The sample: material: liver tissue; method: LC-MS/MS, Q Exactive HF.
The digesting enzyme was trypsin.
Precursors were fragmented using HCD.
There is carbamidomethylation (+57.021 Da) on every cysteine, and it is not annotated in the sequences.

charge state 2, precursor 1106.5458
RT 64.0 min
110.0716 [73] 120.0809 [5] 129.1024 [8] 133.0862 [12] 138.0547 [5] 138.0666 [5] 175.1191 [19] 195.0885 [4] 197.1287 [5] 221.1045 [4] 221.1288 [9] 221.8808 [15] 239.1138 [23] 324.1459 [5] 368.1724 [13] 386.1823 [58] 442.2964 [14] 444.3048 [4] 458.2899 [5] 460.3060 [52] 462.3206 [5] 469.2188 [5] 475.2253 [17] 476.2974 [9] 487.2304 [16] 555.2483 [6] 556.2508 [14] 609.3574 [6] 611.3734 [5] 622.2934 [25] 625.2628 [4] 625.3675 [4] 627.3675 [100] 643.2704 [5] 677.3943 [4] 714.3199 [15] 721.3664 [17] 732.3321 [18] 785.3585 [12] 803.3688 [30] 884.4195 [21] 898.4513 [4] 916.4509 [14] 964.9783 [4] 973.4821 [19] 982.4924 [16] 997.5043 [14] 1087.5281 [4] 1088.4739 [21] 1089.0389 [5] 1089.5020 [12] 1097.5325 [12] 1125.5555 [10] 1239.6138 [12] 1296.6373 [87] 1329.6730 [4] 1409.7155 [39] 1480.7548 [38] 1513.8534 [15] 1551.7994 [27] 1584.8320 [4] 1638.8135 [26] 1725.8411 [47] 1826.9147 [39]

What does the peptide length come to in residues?
Residues: 21.

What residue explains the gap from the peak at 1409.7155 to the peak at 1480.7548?
Between the peaks lies a gap of 71.0393, matching alanine (A), for which the residue mass is 71.0371.

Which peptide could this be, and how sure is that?
TFHTSSAAIGNQLYVFGGGER
ID confidence: near certain, 99%
Could also be: none

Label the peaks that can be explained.
- 1296.64: y12
- 110.07: H immonium
- 386.18: b3
- 1725.84: y17
- 1826.91: y18
- 1409.72: y13
- 1480.75: y14
- 803.37: b8
- 1551.80: y15
- 1638.81: y16
- 622.29: y6
- 239.11: int(HT)
- 884.42: y8
- 973.48: b10
- 175.12: y1
- 732.33: b7
- 475.23: y5
- 721.37: y7
- 982.49: y19^2+
- 487.23: b4
- 714.32: b7-H2O
- 556.25: b5-H2O
- 916.45: b9
- 997.50: y9
- 368.17: b3-H2O
- 1239.61: y11
- 785.36: b8-H2O
- 1097.53: precursor-H2O^2+
- 1125.56: y10
- 221.13: a2
- 120.08: F immonium
- 469.22: b4-H2O
- 898.45: b9-H2O
- 1087.53: b11
- 221.10: int(HT-H2O)